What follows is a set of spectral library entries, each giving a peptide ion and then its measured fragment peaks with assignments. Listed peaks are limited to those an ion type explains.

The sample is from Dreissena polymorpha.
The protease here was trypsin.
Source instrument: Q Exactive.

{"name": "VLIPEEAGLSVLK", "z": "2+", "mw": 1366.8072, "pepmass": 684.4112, "data": [[102.055, 4, "E immonium"], [129.102, 15, "y1-18"], [130.086, 4, "y1-17"], [147.113, 10, "y1"], [185.165, 62, "a2"], [199.107, 14, "int(PE-28)"], [201.123, 2, "int(LS)"], [213.160, 100, "b2"], [227.103, 18, "int(PE)"], [260.196, 7, "y2"], [326.244, 3, "b3"], [356.145, 14, "int(PEE)"], [427.182, 7, "int(PEEA)"], [446.299, 12, "y4"], [484.202, 4, "int(PEEAG)"], [521.793, 38, "y10^2"], [559.381, 3, "y5"], [578.335, 2, "y11^2"], [597.290, 8, "int(PEEAGL)"], [616.404, 9, "y6"], [687.440, 13, "y7"], [798.474, 3, "y8-18"], [816.484, 21, "y8"], [945.520, 19, "y9"], [1042.577, 72, "y10"]]}
Probability correct: 99%

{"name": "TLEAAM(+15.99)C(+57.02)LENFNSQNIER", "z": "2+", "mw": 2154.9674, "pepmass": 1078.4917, "data": [[175.119, 43, "y1"], [187.144, 68, "a2"], [215.139, 57, "b2"], [228.134, 16, "int(NI)"], [304.162, 33, "y2"], [308.072, 13, "int(M(+15.99)C(+57.02))"], [344.183, 30, "b3"], [356.192, 29, "int(QNI)"], [397.209, 10, "b4-18"], [415.220, 20, "b4"], [468.247, 16, "b5-18"], [486.255, 18, "b5"], [531.289, 34, "y4"], [659.348, 19, "y5"], [746.379, 52, "y6"], [860.422, 65, "y7"], [1007.491, 59, "y8"], [1121.531, 85, "y9"], [1233.557, 26, "y10-17"], [1250.576, 100, "y10"], [1363.657, 59, "y11"], [1506.659, 21, "y12-17"], [1523.693, 83, "y12"], [1606.728, 47, "y13-64"], [1670.727, 23, "y13"], [1677.771, 28, "y14-64"]]}
Probability correct: 99%

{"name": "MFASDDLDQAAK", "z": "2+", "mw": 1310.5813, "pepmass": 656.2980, "data": [[101.071, 5, "Q immonium"], [104.053, 28, "M immonium"], [120.081, 30, "F immonium"], [129.102, 36, "y1-18"], [130.086, 8, "y1-17"], [131.082, 3, "int(AS-28)"], [147.113, 13, "y1"], [159.076, 4, "int(AS)"], [191.118, 6, "int(FA-28)"], [201.123, 2, "y2-17"], [203.066, 3, "int(SD)"], [216.097, 2, "int(DQ-28)"], [218.150, 7, "y2"], [219.112, 6, "int(FA)"], [244.093, 4, "int(DQ)"], [251.121, 100, "a2"], [279.116, 27, "b2"], [289.186, 8, "y3"], [315.129, 2, "int(DQA)"], [318.093, 4, "int(SDD)"], [350.152, 8, "b3"], [389.131, 3, "int(ASDD)"], [399.233, 3, "y4-18"], [400.219, 7, "y4-17"], [417.245, 9, "y4"], [532.274, 10, "y5"], [645.354, 9, "y6"], [760.383, 9, "y7"], [875.410, 10, "y8"], [962.440, 20, "y9"], [1033.479, 30, "y10"], [1180.547, 5, "y11"]]}
Probability correct: 99%